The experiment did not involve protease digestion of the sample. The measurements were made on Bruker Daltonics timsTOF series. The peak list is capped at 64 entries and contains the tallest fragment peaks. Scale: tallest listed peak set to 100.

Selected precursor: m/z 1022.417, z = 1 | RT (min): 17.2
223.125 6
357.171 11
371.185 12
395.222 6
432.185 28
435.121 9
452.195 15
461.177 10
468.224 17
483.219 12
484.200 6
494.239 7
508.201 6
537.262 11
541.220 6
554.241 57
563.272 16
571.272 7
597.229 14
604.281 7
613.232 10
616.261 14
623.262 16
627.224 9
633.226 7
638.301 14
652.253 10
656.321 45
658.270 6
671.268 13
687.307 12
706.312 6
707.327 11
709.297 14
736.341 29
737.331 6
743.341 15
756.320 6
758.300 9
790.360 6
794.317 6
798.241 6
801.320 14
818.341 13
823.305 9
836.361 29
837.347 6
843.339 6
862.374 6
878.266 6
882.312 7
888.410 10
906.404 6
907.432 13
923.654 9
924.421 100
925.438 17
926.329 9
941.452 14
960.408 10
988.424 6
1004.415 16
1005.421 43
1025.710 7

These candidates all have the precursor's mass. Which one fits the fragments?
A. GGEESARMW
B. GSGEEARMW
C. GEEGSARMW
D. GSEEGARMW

Candidate C, GEEGSARMW. Number of matched b and y ions: 3 for A, 3 for B, 5 for C and 3 for D.

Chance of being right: 90%
Marked peaks: y4+ (563.272) | b7+ (687.307) | y6+ (707.327) | b8-NH3+ (801.320) | b8+ (818.341) | y7+ (836.361) | parent-H2O+ (1004.415) | parent-NH3+ (1005.421)